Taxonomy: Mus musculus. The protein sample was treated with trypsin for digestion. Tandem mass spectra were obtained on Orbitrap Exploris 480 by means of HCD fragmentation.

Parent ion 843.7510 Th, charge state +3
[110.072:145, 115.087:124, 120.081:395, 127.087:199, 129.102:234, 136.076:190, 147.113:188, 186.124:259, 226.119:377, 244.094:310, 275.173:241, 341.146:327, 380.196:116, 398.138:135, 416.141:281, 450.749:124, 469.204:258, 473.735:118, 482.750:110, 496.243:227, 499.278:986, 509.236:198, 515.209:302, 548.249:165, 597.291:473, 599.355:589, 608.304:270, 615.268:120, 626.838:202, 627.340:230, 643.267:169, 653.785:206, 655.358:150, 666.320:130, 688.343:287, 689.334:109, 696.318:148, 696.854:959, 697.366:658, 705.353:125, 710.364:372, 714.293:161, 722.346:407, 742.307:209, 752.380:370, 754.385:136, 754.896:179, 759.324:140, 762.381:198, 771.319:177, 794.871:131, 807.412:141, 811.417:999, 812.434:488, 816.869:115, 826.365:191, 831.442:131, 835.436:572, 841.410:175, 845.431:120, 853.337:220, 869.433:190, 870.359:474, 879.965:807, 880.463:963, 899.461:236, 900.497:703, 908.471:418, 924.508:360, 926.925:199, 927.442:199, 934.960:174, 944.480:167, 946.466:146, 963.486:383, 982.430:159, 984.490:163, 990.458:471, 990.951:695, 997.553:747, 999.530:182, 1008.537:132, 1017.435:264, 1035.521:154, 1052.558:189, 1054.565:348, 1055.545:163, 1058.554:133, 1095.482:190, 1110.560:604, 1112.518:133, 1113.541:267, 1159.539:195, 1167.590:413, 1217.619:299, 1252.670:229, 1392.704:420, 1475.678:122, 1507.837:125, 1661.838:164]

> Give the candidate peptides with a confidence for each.
- GN(+0.98)DGAVGAAGPPGPTGPTGPPGFPGAVGAK - fairly high, 95%

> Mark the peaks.
499.278 y11++ | 880.463 y20++ isotope | 696.854 y16-H2O++ | 879.965 y20++ | 997.553 y11 | 900.497 y10 | 697.366 y16-NH3++ | 599.355 y7 | 1392.704 y16-H2O | 908.471 y21++ | 120.081 immonium F | 226.119 internal AGP | 1054.565 y12 | 244.094 internal DGA | 515.209 b6 | 416.141 b5 | 275.173 y3 | 899.461 y21-H2O++ | 129.102 y1-H2O | 627.340 y14++ isotope | 1252.670 y14 | 626.838 y14++ | 147.113 y1 | 771.319 b10 | 643.267 b8 | 1661.838 y19 | 714.293 b9 | 655.358 y15++ | 754.385 y17++ | 398.138 b5-H2O | 831.442 y19++ | 450.749 y10++ | 1475.678 b18